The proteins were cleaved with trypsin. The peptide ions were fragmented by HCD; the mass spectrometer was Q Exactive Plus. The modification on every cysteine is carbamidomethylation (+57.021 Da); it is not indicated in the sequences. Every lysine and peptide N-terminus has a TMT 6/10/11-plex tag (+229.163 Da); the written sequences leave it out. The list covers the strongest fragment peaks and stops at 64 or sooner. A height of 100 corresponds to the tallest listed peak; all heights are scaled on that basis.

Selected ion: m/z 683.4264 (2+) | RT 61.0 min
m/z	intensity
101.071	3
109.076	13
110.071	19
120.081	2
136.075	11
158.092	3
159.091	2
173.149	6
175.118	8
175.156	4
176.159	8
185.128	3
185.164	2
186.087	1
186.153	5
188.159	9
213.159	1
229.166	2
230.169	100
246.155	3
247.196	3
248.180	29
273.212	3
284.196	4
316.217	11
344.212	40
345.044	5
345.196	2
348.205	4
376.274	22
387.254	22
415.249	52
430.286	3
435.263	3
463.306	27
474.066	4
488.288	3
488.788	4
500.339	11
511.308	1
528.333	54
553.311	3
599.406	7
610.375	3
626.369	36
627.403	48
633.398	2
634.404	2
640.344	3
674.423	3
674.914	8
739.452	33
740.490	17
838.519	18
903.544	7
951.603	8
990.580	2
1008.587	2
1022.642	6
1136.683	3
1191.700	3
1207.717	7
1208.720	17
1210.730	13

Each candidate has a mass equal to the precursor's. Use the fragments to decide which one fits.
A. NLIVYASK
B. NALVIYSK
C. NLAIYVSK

Which one? B, NALVIYSK.

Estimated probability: 0.99
Peak annotations: 136.08 imm. Y | 185.13 int AL | 185.16 int LV-CO | 213.16 int LV | 230.17 tag ion | 284.20 int ALV | 316.22 a1 | 344.21 b1 | 376.27 y1 | 387.25 a2 | 415.25 b2 | 463.31 y2 | 500.34 a3 | 511.31 b3-NH3 | 528.33 b3 | 599.41 a4 | 610.38 b4-NH3 | 626.37 y3 | 627.40 b4 | 674.42 precursor-H2O^2 | 674.91 precursor-NH3^2 | 739.45 y4 | 740.49 b5 | 838.52 y5 | 903.54 b6 | 951.60 y6 | 990.58 b7 | 1022.64 y7